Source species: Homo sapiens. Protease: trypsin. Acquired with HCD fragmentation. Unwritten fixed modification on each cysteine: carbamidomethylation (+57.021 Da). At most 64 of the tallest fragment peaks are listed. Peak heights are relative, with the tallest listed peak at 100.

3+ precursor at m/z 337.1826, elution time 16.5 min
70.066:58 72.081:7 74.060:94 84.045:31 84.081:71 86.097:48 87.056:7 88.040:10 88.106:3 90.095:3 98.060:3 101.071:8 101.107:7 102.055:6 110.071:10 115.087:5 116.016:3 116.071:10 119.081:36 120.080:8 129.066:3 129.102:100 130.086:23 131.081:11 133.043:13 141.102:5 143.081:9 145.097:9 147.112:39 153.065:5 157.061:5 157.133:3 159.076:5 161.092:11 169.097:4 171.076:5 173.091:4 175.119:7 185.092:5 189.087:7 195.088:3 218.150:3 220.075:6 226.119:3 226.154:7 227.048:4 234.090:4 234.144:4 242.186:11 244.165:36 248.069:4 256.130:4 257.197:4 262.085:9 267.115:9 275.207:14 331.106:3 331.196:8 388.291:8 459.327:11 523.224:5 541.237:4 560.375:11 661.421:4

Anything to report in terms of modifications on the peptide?
Modifications to report: none.

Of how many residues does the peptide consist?
Number of residues: 9.

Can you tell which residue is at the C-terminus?
Lysine [K].

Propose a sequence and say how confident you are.
1) TCSTTALKK, very high, 99%

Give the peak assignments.
| m/z | ion |
|---|---|
| 74.060 | y1++ |
| 84.081 | imm K-NH3 |
| 86.097 | imm L/I |
| 101.107 | imm K |
| 129.102 | y1-H2O+ |
| 130.086 | y1-NH3+ |
| 133.043 | imm C(cam) |
| 147.112 | y1+ |
| 234.090 | a2+ |
| 257.197 | y2-H2O+ |
| 262.085 | b2+ |
| 275.207 | y2+ |
| 331.106 | b3-H2O+ |
| 388.291 | y3+ |
| 459.327 | y4+ |
| 560.375 | y5+ |
| 661.421 | y6+ |

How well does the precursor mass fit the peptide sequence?
Calculated m/z 337.1831 implies an error of -1.4 ppm.

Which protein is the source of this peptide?
Heterochromatin protein 1-binding protein 3 (HP1BP3, Q5SSJ5), residues 358 to 366.

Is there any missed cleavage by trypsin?
The count is 1, after K8.